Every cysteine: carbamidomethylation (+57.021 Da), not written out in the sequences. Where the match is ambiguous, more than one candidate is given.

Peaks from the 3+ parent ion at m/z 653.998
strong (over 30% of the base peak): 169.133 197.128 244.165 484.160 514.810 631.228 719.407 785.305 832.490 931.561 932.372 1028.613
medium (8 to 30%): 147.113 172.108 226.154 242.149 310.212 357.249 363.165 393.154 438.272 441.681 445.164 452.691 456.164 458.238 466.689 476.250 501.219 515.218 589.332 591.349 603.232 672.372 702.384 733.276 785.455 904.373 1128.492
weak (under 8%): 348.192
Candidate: DACHFPGFPVLQSFLPK
Certainty: very high, 99%
Could also be: none in contention
Modifications: only the fixed ones | Monoisotopic mass: 1958.9713 Da | Organism: Homo sapiens | Order not fixed by the main ion series: D1-H4, P6-G7, S13-F14
Interpreted peaks:
244.165  y2
631.228  b5
932.372  b8
832.490  y7
169.133  PV-CO internal
785.305  b7
197.128  PV internal
719.407  y6
514.810  y9²⁺
1028.613  y9
484.160  b4
931.561  y8
591.349  y5
515.218  b9²⁺
904.373  a8
603.232  a5
466.689  b8²⁺
357.249  y3
476.250  LQSF internal
226.154  y2-H2O
702.384  y6-NH3
242.149  LQ internal
393.154  b7²⁺
310.212  PVL internal
456.164  a4
147.113  y1
438.272  PVLQ internal
1128.492  b10
363.165  QSF internal
672.372  PVLQSF internal
445.164  CHF internal
348.192  SFL internal

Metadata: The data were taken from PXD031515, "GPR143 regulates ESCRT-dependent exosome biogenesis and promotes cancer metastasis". Sample species: Homo sapiens. The study asks how the atypical GPCR GPR143 controls ESCRT-dependent exosome biogenesis and exosome cargo in cancer cells. Proteins from either purified exosomes or GPR143-FLAG immunoprecipitates were separated by SDS gel, sliced and analysed by LC-MS/MS. The runs appear to compare GPR143-overexpressing samples (O) with vector controls (V), two samples each cut into nine gel slices. The experiment used Q Exactive as its mass spectrometer.